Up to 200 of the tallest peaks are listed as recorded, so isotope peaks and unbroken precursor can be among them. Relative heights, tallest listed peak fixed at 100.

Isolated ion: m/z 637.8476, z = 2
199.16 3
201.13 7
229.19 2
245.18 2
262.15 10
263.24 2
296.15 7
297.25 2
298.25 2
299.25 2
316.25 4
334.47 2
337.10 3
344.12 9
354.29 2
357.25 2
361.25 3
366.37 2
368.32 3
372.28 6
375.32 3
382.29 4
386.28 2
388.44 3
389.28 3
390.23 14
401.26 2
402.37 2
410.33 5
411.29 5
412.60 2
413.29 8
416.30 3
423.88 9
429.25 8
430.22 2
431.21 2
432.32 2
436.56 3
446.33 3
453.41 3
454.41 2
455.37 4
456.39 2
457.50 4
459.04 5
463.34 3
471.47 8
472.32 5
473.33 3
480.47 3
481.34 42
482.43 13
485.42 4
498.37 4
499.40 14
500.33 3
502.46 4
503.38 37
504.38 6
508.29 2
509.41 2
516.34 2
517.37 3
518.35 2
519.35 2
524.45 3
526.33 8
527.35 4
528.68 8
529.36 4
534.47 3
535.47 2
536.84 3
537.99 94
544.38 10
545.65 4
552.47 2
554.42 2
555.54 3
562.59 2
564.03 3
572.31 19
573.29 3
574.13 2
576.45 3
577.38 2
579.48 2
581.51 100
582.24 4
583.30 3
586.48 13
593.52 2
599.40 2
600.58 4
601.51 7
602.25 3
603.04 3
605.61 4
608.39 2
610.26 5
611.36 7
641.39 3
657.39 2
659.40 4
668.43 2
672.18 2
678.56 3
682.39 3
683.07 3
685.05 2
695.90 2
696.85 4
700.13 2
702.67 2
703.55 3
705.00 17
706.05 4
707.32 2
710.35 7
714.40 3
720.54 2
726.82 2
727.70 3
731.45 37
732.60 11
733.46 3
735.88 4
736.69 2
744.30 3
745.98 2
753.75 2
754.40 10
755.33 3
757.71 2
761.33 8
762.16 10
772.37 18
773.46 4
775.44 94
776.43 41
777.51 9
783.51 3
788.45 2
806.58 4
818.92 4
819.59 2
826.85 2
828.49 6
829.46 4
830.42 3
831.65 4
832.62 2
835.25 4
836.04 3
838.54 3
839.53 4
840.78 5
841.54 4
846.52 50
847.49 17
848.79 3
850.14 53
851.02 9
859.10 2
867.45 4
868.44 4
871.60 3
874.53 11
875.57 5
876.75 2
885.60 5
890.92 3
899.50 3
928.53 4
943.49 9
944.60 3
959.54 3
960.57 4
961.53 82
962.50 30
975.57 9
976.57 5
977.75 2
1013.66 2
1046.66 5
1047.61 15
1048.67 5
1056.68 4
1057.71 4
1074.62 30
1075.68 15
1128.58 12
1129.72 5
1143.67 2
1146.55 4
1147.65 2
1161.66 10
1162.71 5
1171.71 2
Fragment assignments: 262.15 = y2 +DK; 390.23 = y3 +K; 503.38 = y4 +I; 731.45 = y6 +LD; 846.52 = y7 +D; 423.88 = y7^2; 961.53 = y8 +D; 481.34 = y8^2; 1074.62 = y9 +I; 537.99 = y9^2; 1161.66 = y10 +S; 581.51 = y10^2; 201.13 = b2 +LS; 429.25 = b4 +ID; 544.38 = b5 +D; 657.39 = b6 +L; 772.37 = b7 +D; 1013.66 = b9 +IK; 1128.58 = b10 +D; 828.49 = y7-H2O; 943.49 = y8-H2O; 1143.67 = y10-H2O; 572.31 = y10-H2O^2; 526.33 = b5-H2O; 754.40 = b7-H2O; 867.45 = b8-H2O; 401.26 = a4; 430.22 = b4 M+1; 504.38 = y4 M+1; 732.60 = y6 M+1; 755.33 = b7-H2O M+1; 773.46 = b7 M+1; 847.49 = y7 M+1; 944.60 = y8-H2O M+1; 962.50 = y8 M+1; 1075.68 = y9 M+1; 1129.72 = b10 M+1; 1162.71 = y10 M+1
Top candidate: LSIDDLDIKDK
Estimated confidence: high, 99%
Runners-up: nothing close
Modifications: none | Formula: C55H95N13O21 | Calculated monoisotopic mass: 1273.6765 Da | Matched intensity: 48% | Bond coverage: 10 of 10 | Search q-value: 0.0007 | Observed mass: 1273.681 Da | Residues whose order the peaks leave open: none

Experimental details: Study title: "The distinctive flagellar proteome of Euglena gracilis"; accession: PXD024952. Organism: Euglena gracilis. Experimental condition: strain: Z1; medium: Hutner's medium; material: flagellar fraction. Protein digestion was performed with trypsin. Acquisition details: instrument LTQ Orbitrap Velos, fragmentation CID. The fragment scans are low resolution (about ±0.5 m/z).